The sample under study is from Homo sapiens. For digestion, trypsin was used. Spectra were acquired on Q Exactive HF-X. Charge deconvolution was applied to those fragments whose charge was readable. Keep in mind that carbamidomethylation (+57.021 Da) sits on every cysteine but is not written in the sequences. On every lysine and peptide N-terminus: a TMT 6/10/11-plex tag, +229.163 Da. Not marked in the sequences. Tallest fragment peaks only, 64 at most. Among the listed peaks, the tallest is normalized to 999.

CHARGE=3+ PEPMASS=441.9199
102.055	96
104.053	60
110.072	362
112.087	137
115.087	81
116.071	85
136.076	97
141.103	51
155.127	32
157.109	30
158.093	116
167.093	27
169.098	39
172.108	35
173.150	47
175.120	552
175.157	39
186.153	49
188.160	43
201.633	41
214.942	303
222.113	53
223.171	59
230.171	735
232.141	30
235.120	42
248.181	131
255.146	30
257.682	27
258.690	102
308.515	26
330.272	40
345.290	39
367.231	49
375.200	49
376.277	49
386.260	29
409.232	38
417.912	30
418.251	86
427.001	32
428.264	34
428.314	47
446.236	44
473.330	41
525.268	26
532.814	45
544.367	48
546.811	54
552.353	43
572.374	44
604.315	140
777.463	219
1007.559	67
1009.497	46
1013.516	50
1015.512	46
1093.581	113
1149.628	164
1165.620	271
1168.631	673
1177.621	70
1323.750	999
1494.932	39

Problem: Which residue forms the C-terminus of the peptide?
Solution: Arginine, written R.

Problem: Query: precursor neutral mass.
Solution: First m/z − 1.00728, then × 3: 1322.738 Da.

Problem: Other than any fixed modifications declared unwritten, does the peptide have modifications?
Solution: None.

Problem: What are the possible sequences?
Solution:
#1 STEGMKGR, probability 99%

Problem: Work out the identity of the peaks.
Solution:
- immonium E, 102.06
- immonium M, 104.05
- immonium R-NH3, 112.09
- y1-H2O, 157.11
- y1-NH3, 158.09
- y1, 175.12
- cleaved tag, 230.17
- y2, 232.14
- b2, 418.25
- b6²⁺, 546.81
- y3-NH3, 572.37
- b4, 604.32
- y5, 777.46
- y7, 1007.56
- b7, 1149.63
- precursor, 1323.75

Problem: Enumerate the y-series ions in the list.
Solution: y1, y2, y5 and y7.

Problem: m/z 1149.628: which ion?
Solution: Peak at m/z 1149.628, assigned b7: the first 7 residues (STEGMKG), charge 1+.

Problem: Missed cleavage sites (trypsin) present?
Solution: missed=1; after K6.